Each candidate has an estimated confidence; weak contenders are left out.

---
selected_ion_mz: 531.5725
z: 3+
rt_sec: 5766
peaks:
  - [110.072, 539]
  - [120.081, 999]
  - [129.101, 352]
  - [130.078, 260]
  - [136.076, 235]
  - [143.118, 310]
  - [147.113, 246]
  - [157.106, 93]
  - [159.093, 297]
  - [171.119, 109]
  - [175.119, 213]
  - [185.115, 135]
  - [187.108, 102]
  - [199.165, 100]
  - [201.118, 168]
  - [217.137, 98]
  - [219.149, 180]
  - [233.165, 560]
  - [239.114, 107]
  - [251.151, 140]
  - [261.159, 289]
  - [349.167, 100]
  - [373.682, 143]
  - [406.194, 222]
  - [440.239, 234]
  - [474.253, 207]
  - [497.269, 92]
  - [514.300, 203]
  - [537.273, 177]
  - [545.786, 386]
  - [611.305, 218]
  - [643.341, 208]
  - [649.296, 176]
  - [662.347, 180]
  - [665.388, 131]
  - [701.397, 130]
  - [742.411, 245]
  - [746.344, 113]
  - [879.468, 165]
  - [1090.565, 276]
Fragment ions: 120.081 (imm(F)), 110.072 (imm(H)), 129.101 (y1-18), 159.093 (imm(W)), 147.113 (y1), 406.194 (y4), 219.149 (a2), 649.296 (y6), 373.682 (y7^2), 746.344 (y7), 349.167 (y3)
Top candidate: FVIHC(mmts)NSPGWGSDK
Posterior probability: 90%
Elemental formula: C70H101N19O20S2 | Monoisotopic mass: 1591.6912 Da | Error: +2.8 ppm | Cleavages seen: 5 of 13 | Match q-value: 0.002 | Observed mass: 1591.696 Da | Order not shown by the fragments: F1-S7, G9-W10, S12-D13

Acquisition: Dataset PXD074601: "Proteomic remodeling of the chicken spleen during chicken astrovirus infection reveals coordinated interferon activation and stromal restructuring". Organism(s): Gallus gallus. Sample conditions: strain: specific-pathogen-free White Leghorn; material: spleen; time: 4 days post-infection. Protein cleavage by trypsin. The data come from Q Exactive.